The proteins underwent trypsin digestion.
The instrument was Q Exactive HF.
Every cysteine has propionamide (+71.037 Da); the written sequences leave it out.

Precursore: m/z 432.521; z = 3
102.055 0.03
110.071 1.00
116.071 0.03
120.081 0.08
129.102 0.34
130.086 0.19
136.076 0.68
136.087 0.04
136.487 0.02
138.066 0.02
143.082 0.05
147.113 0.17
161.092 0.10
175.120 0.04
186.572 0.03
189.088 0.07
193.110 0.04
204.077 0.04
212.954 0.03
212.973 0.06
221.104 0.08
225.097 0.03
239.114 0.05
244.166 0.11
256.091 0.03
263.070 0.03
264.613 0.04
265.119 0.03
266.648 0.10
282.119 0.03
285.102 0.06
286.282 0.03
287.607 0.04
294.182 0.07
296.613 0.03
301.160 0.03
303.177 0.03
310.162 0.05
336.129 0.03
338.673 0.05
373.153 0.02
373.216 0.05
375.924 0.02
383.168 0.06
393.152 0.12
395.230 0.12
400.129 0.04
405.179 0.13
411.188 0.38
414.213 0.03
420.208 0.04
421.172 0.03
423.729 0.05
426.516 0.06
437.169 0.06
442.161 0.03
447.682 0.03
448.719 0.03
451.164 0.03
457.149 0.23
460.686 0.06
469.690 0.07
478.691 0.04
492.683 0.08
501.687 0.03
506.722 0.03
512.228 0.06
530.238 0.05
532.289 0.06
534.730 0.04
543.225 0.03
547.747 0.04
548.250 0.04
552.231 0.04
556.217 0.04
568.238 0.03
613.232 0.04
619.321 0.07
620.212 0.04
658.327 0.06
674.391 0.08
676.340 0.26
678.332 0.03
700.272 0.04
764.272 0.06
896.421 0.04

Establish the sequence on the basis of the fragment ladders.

The neutral mass calculated from the precursor m/z 432.521 and charge 3+ is 1294.541 Da.

The y series goes from the C-terminus, and its starting value is water plus a proton (19.018):
y1 147.113: +128.095 = K
y2 294.182: +147.069 = F
y3 395.230: +101.048 = T
y4 532.289: +137.059 = H
y5 619.321: +87.032 = S
y6 676.340: +57.019 = G
y8 896.421: +220.081 = a gap consistent with G + Y
The gap from the last y ion to the whole peptide (MH+) is 399.13, which corresponds to a gap (residues unknown)

b ladder, read from the N-terminal end, beginning with a proton (1.007):
b2 285.102: +284.095 = a gap consistent with H + M(+15.99)
b3 400.129: +115.027 = possibly D
b4 457.149: +57.020 = G
b5 620.212: +163.063 = Y
b7 764.272: +144.060 = a gap consistent with G + S

Combined: [gap 284.095][gap 115.027]GYGSHTFK. These steps give only the mass of each gap.

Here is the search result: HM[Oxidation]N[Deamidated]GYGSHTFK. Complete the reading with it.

The gap of 284.095 is HM[Oxidation], calculated 284.094.
The gap of 115.027 is N[Deamidated], calculated 115.027.
Total: 1294.540 Da calculated, 1294.541 Da from the precursor.

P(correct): 0.95
Peak annotations: immonium H = 110.07, immonium F = 120.08, y1-H2O = 129.10, y1-NH3 = 130.09, immonium Y = 136.08, y1 = 147.11, b2-CH4SO = 221.10, int SH = 225.10, int HT = 239.11, int M[Oxidation]N[Deamidated] = 263.07, y4++ = 266.65, int GSH = 282.12, b2 = 285.10, y2 = 294.18, y5-H2O++ = 301.16, y5++ = 310.16, b3-CH4SO = 336.13, y6++ = 338.67, int GSHT = 383.17, b4-CH4SO = 393.15, y3 = 395.23, b3 = 400.13, precursor-CH4SO+++ = 411.19, y7++ = 420.21, precursor-H2O+++ = 426.52, b8-H2O++ = 442.16, y8++ = 448.72, b8++ = 451.16, b4 = 457.15, b9-H2O++ = 492.68, b9++ = 501.69, y4 = 532.29, b5-CH4SO = 556.22, y5 = 619.32, b5 = 620.21, y6-H2O = 658.33, y6 = 676.34, b7-CH4SO = 700.27, b7 = 764.27, y8 = 896.42